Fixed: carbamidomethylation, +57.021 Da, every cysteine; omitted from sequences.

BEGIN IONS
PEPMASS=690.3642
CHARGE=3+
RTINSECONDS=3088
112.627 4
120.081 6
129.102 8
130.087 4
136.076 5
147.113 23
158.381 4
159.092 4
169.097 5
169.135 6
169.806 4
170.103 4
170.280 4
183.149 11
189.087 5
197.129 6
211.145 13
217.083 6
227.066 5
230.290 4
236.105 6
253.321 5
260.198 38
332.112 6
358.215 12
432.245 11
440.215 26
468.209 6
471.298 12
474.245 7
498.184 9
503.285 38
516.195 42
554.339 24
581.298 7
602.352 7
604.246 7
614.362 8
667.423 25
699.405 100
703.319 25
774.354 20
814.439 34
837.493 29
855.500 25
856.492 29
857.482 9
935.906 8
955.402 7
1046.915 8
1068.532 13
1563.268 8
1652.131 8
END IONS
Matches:
1) IPIFPVSTPSSEDPVAGDIK (prob. 0.98)
Mods: none | Formula: C94H149N21O31 | Intensity explained: 69% | Cleavages seen: 11 of 19 | Source protein: Laminin subunit alpha-3 (LAMA3, Q16787) | Protein positions: 470-489 | Taxon: Homo sapiens
Peak labels: 147.113 = y1 +K | 260.198 = y2 +I | 432.245 = y4 +GD | 503.285 = y5 +A | 602.352 = y6 +V | 699.405 = y7 +P | 814.439 = y8 +D | 211.145 = b2 +IP | 471.298 = b4 +IF | 667.423 = b6 +PV | 855.500 = b8 +ST | 129.102 = y1-H2O | 130.087 = y1-NH3 | 837.493 = b8-H2O | 183.149 = a2 | 169.135 = PV-CO internal | 189.087 = ST internal | 197.129 = PV internal | 217.083 = SE internal | 332.112 = SED internal | 358.215 = PIF internal | 440.215 = PVAGD internal | 516.195 = PSSED internal | 554.339 = PIFPV internal | 120.081 = Imm-F

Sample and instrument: Origin (species): Homo sapiens. Proteolysis was carried out with trypsin. The method of fragmentation was HCD.